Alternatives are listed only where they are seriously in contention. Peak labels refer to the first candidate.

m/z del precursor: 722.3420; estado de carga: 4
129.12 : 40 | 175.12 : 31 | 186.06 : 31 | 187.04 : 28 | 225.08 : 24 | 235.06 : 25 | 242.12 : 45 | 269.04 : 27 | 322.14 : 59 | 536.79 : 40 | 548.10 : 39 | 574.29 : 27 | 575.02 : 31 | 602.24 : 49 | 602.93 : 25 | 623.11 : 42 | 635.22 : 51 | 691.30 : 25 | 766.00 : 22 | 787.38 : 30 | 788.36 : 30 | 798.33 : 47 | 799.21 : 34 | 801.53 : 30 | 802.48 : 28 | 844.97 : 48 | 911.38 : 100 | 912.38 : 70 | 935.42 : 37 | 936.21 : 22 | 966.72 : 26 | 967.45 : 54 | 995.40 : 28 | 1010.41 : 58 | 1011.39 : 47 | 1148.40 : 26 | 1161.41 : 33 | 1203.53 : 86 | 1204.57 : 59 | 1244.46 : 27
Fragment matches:
y1 +R 175.12
y2 +F 322.14
y5 +SPE 635.22
y6 +Y 798.33
y7 +L 911.38
y8 +V 1010.41
y9^2+ +H 574.29
y10 +P 1244.46
y13^2+ +GDN 766.00
y14^2+ +A 801.53
y15^2+ +S 844.97
b2^2+ +KK 129.12
b3^2+ +N 186.06
y7 iso1 912.38
y8 iso1 1011.39
Call: KKNVTES(+79.97)PSFSAGDNPHVLYSPEFR
Assignment confidence: 50%
Runners-up: KKNVTESPS(+79.97)FSAGDNPHVLYSPEFR (confidence 35%); KKNVTESPSFS(+79.97)AGDNPHVLYSPEFR (confidence 5%); KKNVT(+79.97)ESPSFSAGDNPHVLYSPEFR (confidence 5%)
The site of the modification is ambiguous.
Taxon: Rattus norvegicus; Precursor neutral mass: 2885.339 Da

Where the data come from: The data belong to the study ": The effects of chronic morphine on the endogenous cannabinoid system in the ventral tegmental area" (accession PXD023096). The sample comes from Rattus norvegicus. Recorded for this sample: strain: Sprague Dawley; material: ventral tegmental area tissue; extract: RIPA lysate, SDS-PAGE in-gel trypsin digest. The instrument used was Orbitrap Fusion Lumos. MS2 resolution: low (0.5 m/z tolerance).